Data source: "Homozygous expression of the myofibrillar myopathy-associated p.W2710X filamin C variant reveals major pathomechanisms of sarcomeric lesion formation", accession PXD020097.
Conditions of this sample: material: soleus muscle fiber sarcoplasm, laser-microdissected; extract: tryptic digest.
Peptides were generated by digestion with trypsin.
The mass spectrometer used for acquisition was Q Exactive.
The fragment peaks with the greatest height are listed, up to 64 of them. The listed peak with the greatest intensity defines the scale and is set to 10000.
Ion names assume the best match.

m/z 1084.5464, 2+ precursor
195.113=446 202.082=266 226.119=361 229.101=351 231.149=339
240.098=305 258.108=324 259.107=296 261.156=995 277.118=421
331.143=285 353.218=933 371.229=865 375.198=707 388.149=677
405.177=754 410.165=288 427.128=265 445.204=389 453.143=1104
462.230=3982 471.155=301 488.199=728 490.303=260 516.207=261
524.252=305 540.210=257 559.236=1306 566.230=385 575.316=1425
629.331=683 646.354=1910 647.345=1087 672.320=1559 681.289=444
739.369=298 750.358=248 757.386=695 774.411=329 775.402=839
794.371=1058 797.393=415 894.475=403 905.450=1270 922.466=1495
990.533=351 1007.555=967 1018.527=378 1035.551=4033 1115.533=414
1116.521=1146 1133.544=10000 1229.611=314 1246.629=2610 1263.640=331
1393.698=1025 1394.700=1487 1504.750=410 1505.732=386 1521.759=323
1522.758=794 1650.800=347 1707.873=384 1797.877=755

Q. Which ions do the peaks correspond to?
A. 261.156 (y_2+), 375.198 (y_3+), 462.230 (y_4+), 575.316 (y_5+), 646.354 (y_6+), 774.411 (y_7+), 905.450 (y_8+), 1133.544 (y_10+), 1246.629 (y_11+), 1393.698 (y_12+), 1521.759 (y_13+), 1650.800 (y_14+), 1797.877 (y_15+), 371.229 (b_3+), 647.345 (b_5+), 775.402 (b_6+), 922.466 (b_7+), 1035.551 (b_8+), 1263.640 (b_10+), 1394.700 (b_11+), 1522.758 (b_12+), 797.393 (b_13++), 445.204 (y_4-NH3+), 1115.533 (y_10-H2O+), 1116.521 (y_10-NH3+), 1229.611 (y_11-NH3+), 353.218 (b_3-H2O+), 629.331 (b_5-H2O+), 757.386 (b_6-H2O+), 1018.527 (b_8-NH3+), 1504.750 (b_12-H2O+), 1505.732 (b_12-NH3+), 894.475 (a_7+), 1007.555 (a_8+), 202.082 (int(SN)), 229.101 (int(PM)), 240.098 (int(EQ-H2O)), 258.108 (int(EQ)), 259.107 (int(EF-H2O)), 277.118 (int(EF)), 331.143 (int(MQA)), 405.177 (int(FEQ)), 488.199 (int(PMMQ)), 559.236 (int(PMMQA)), 672.320 (int(PMMQAI))

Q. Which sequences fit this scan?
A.
#1 KIEFEQFLPMMQAISNNK, confident, 99%

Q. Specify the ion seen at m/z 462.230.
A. What appears at m/z 462.230 is y_4+, namely the last 4 residues (SNNK), charge 1+.

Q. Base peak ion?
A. The signal at m/z 1133.544 is annotated y_10+: the last 10 residues (PMMQAISNNK), charge 1+.

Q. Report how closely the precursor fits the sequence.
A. Theoretical m/z 1084.5476; mass error -1.1 ppm.

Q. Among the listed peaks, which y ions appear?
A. y2, y3, y4, y5, y6, y7, y8, y10, y11, y12, y13, y14 and y15.